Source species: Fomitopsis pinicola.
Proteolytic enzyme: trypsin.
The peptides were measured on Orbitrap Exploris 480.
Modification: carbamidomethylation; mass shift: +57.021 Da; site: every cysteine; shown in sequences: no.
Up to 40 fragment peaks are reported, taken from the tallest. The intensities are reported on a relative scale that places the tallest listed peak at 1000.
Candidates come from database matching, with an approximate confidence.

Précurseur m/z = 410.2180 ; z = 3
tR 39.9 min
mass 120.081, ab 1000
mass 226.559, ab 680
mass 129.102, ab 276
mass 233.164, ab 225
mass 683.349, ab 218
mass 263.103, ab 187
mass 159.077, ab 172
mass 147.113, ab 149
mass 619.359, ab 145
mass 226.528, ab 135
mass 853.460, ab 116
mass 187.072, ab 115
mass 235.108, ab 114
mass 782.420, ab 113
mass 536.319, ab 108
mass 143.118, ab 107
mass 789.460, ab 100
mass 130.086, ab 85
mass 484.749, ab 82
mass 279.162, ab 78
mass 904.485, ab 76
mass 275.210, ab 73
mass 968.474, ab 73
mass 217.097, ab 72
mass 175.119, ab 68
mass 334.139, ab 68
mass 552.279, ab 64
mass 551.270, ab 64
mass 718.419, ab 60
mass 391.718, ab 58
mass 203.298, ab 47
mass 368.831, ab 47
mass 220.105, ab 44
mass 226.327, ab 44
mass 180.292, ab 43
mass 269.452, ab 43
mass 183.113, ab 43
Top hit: IFDAVM[Oxidation]NFKK [99%]
Mods: oxidation on M6; Formula: C57H89N13O15S; Precursor error: -0.0 ppm; Explained intensity: 68%; Backbone bonds with an ion: 7 of 9; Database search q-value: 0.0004; Protein: Elongation factor 2 (FOMPIDRAFT_1023239, S8E972); Location: 284-293; Order taken from the database: I1-F2, N7-F8
Labelled peaks:
120.081,Imm-F
129.102,y1-H2O
233.164,a2
683.349,y5
263.103,int. FD
159.077,int. DA-CO
147.113,y1
619.359,y5-CH4SO
853.460,y7
187.072,int. DA
235.108,int. FD-CO
782.420,y6
536.319,y4
789.460,y7-CH4SO
130.086,y1-NH3
484.749,y8^2
904.485,y8-CH4SO
275.210,y2
968.474,y8
334.139,int. FDA
391.718,y6^2